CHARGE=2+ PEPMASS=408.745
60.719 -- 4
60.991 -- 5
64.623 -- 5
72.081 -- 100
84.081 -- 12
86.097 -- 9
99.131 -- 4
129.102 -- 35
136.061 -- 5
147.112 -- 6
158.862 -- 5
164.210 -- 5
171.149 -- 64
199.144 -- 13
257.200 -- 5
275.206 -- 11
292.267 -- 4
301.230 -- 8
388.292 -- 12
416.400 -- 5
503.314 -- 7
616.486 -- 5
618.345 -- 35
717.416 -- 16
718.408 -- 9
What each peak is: 147.112 y1 +K, 275.206 y2 +K, 388.292 y3 +L, 503.314 y4 +D, 618.345 y5 +D, 717.416 y6 +V, 199.144 b2 +VV, 129.102 y1-H2O, 171.149 a2, 72.081 imm V, 84.081 imm K-NH3, 86.097 imm L/I
Proposed sequence: VVDDLKK 0.99
PTMs: none | Chemical formula: C36H65N9O12 | Theoretical neutral mass: 815.4753 Da | Bond coverage: 6 of 6 | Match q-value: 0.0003 | Protein match: Probable periplasmic serine endoprotease DegP-like (htrA, D8DWJ3) | Position in protein: 272-278 | Protein's organism: Segatella baroniae | Neutral mass: 815.475 Da

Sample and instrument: organism=Segatella baroniae B14. Peptides were generated by digestion with trypsin. Fragmentation: HCD; instrument: Q Exactive HF.